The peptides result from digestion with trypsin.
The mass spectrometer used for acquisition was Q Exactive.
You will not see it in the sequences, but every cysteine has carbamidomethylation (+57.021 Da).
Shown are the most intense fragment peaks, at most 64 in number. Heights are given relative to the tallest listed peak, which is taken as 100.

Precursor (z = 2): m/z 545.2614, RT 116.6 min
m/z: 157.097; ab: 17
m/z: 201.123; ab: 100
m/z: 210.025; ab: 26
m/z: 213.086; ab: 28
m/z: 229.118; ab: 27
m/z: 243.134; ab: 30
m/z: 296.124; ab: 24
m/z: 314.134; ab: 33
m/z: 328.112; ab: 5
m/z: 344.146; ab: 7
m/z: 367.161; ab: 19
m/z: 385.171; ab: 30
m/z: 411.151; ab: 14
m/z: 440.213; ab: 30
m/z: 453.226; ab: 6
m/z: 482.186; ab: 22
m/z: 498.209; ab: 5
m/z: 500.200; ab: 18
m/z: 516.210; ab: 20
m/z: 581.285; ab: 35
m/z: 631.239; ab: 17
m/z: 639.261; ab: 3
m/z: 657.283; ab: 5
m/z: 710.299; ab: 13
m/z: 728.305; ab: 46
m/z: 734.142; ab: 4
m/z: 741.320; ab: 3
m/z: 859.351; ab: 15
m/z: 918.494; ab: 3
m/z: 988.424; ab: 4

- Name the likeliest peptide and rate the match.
  1. DLDPDTAMVL, near certain

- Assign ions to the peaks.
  {"a2": 201.123, "b2": 229.118, "int PDT-H2O": 296.124, "int PDT": 314.134, "int DPD": 328.112, "b3": 344.146, "int PDTA": 385.171, "int PDTAM": 516.210, "b6-H2O": 639.261, "b6": 657.283, "b7-H2O": 710.299, "b7": 728.305, "b8": 859.351}